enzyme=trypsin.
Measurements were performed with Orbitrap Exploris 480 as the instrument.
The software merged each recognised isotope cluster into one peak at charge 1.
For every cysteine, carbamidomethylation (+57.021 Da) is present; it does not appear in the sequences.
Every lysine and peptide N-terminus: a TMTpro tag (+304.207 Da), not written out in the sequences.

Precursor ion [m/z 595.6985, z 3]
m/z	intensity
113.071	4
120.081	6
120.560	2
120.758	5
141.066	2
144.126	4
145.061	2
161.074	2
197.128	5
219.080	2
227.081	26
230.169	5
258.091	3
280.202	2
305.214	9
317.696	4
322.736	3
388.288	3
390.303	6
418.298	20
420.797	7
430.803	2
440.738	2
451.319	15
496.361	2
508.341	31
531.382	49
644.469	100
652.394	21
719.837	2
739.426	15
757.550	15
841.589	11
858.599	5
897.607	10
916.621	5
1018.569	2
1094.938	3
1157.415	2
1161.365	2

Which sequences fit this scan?
IILITGMSGSGK
Est. probability: 99%

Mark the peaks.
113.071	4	?
120.081	6	?
120.560	2	?
120.758	5	?
141.066	2	?
144.126	4	?
145.061	2	internal SG
161.074	2	?
197.128	5	?
219.080	2	internal MS
227.081	26	?
230.169	5	?
258.091	3	?
280.202	2	?
305.214	9	cleaved tag
317.696	4	y4-H2O(2+)
322.736	3	?
388.288	3	?
390.303	6	a1
418.298	20	b1
420.797	7	?
430.803	2	?
440.738	2	?
451.319	15	y1
496.361	2	?
508.341	31	y2
531.382	49	b2
644.469	100	b3
652.394	21	y4
719.837	2	?
739.426	15	y5
757.550	15	b4
841.589	11	?
858.599	5	b5
897.607	10	b6-H2O
916.621	5	?
1018.569	2	?
1094.938	3	?
1157.415	2	?
1161.365	2	?